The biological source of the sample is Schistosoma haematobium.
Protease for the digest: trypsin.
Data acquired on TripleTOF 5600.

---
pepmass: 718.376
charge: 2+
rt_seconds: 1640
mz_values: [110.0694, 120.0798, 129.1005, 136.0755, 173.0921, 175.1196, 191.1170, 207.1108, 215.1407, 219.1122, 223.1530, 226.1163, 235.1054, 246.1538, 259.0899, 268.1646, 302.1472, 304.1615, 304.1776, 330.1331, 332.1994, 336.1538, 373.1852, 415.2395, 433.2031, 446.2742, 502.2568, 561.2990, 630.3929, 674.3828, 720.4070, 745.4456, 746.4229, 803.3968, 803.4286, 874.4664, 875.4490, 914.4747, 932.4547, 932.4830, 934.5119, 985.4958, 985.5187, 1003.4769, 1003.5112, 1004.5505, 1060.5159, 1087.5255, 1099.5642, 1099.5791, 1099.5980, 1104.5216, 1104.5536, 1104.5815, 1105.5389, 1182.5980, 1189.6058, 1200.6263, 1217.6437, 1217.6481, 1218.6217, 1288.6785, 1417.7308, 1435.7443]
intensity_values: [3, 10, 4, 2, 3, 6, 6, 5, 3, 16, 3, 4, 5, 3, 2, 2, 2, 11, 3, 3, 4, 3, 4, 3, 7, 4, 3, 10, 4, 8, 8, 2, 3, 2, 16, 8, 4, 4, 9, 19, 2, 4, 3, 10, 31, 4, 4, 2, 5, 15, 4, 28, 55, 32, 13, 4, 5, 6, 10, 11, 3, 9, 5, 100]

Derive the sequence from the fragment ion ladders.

Taking the precursor at m/z 718.376 with its charge of 2+, we get a neutral mass of 1434.737 Da.

Reading from the C-terminal end, the y series starts at water plus a proton (19.018):
y1 175.1196: +156.1018 = R
y2 304.1615: +129.0419 = E
y3 433.2031: +129.0416 = E
y4 561.2990: +128.0959 = K
y5 674.3828: +113.0838 = L/I
y6 803.4286: +129.0458 = E
y7 932.4547: +129.0261 = E
y8 1003.5112: +71.0565 = A
y9 1104.5536: +101.0424 = T
y10 1217.6437: +113.0901 = L/I
y11 1288.6785: +71.0348 = A
Delta mass, final y ion to intact peptide (MH+): 147.07 = F

b ions, from the N-terminus, starting at a proton (1.007):
b2 219.1122: +218.1049 = a gap that could be A + F
b3 332.1994: +113.0872 = L/I
b? 875.4490: +543.2496 = a gap of unknown composition

Result: FAITAEELKEER, 1434.735 Da (calculated). Caveat: nothing in these steps tells L from I.

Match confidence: very strong
Peaks accounted for: 120.0798 is F immonium, 173.0921 is internal TA, 175.1196 is y(1)+, 191.1170 is a(2)+, 215.1407 is internal IT, 219.1122 is b(2)+, 304.1615 is y(2)+, 332.1994 is b(3)+, 415.2395 is b(4)-H2O+, 433.2031 is y(3)+, 502.2568 is y(8)++, 561.2990 is y(4)+, 674.3828 is y(5)+, 803.4286 is y(6)+, 875.4490 is b(8)+, 914.4747 is y(7)-H2O+, 932.4547 is y(7)+, 985.4958 is y(8)-H2O+, 985.5187 is b(9)-H2O+, 1003.5112 is y(8)+, 1087.5255 is y(9)-NH3+, 1104.5536 is y(9)+, 1200.6263 is y(10)-NH3+, 1217.6437 is y(10)+, 1288.6785 is y(11)+, 1435.7443 is prec+